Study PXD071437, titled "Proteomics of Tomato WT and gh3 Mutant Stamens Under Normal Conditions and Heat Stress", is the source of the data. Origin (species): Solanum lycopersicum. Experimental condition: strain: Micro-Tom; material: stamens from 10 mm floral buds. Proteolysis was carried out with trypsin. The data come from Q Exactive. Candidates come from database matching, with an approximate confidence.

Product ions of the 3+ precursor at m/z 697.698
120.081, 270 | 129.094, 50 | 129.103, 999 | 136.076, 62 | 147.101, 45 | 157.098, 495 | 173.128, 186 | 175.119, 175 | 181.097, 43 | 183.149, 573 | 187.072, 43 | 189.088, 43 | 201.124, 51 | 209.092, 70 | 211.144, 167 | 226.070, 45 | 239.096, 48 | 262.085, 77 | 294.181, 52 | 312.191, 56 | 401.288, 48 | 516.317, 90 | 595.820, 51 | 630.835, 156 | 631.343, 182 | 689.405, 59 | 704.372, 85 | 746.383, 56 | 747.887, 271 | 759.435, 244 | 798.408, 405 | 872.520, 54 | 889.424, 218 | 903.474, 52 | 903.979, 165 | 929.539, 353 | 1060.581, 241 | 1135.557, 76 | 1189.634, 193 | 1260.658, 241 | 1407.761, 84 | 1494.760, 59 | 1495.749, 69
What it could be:
* GVEPITSFAEMGIKDDLLR - high, 99%
Modifications: none; Explained intensity: 79%; Bonds covered: 15 of 18; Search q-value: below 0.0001; Taxon: Solanum lycopersicum; Observed mass: 2090.072 Da
Ion assignments:
mz,ion
120.081,imm. F
129.103,a(2)+
157.098,b(2)+
175.119,y(1)+
183.149,int. PI-CO
189.088,int. TS
211.144,int. PI
294.181,int. PIT-H2O
312.191,int. PIT
401.288,y(3)+
516.317,y(4)+
630.835,y(11)++
631.343,y(5)+
704.372,y(12)++
747.887,y(13)++
759.435,y(6)+
798.408,y(14)++
872.520,y(7)+
903.474,y(16)++
929.539,y(8)+
1060.581,y(9)+
1189.634,y(10)+
1260.658,y(11)+
1494.760,y(13)+